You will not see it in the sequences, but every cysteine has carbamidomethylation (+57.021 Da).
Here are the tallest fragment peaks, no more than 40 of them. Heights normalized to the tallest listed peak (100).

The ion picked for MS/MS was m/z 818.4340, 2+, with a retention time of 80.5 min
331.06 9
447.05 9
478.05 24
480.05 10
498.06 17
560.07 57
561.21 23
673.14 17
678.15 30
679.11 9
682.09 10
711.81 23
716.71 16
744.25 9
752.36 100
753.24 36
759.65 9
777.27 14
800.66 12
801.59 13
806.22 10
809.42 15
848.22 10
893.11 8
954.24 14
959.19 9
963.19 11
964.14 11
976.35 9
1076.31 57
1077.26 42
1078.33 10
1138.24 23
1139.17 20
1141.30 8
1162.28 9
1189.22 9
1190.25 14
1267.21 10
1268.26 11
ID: IGPTEPSPLAILENAN
Estimated confidence: highly likely
Modifications: none | Chemical formula: C72H118N18O25 | Calculated mass: 1634.8516 Da | Precursor error: +1.2 ppm | Cleavages seen: 6 of 15 | Precursor neutral mass: 1634.853 Da
Annotation: 447.05 (y(4)); 480.05 (b(5)-H2O); 498.06 (b(5)); 560.07 (y(5)); 561.21 (y(5) 13C); 673.14 (y(6)); 682.09 (b(7)); 744.25 (y(7)); 809.42 (parent-H2O++); 954.24 (y(9)); 963.19 (b(10)); 1076.31 (b(11)); 1077.26 (b(11) 13C); 1138.24 (y(11)); 1139.17 (y(11) 13C)

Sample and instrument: Protease for the digest: trypsin. MS2 fragmentation method: CID. MS2 resolution: low (0.5 m/z tolerance).